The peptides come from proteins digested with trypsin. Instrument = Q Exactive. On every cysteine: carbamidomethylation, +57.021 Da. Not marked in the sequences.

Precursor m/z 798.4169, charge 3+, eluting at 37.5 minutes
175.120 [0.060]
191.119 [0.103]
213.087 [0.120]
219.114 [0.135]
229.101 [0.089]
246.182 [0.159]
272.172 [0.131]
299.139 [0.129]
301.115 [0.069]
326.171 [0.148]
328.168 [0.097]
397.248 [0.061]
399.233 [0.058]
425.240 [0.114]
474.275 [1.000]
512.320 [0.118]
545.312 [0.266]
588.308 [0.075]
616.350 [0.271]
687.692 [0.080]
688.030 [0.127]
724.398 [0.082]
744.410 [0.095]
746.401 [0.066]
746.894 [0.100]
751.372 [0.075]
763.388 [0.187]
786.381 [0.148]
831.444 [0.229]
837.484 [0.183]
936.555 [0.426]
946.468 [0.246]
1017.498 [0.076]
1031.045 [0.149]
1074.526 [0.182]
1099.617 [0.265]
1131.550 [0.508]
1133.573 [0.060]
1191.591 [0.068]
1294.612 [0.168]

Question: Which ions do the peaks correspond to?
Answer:
213.087	internal PD
229.101	internal PM
246.182	y2
301.115	internal GGAD
326.171	internal PDI
328.168	internal PMV
399.233	internal KAAQ
425.240	internal PDIV
474.275	y4
512.320	b5
545.312	y5
588.308	internal PDIVY
616.350	y6
724.398	b7
744.410	y7
751.372	internal PDIVYY
831.444	y8
837.484	b8
936.555	b9
946.468	y9
1017.498	y10
1074.526	y11
1099.617	b10
1131.550	y12
1294.612	y13

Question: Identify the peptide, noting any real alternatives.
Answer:
1. LKAAQPDIVYYGGADSQAAPMVK (0.99)

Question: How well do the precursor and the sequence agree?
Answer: The m/z should be 798.4105 in theory, so the error is +8.0 ppm.

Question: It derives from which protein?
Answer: Branched chain amino acid ABC transporter substrate-binding protein (WJ33_35820, A0A103QW03, Burkholderia ubonensis), residues 216 to 238 (shared; other genes: 4).

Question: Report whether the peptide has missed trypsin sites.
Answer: Total missed: 1 (after K2).

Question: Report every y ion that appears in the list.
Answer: y2, y4, y5, y6, y7, y8, y9, y10, y11, y12 and y13.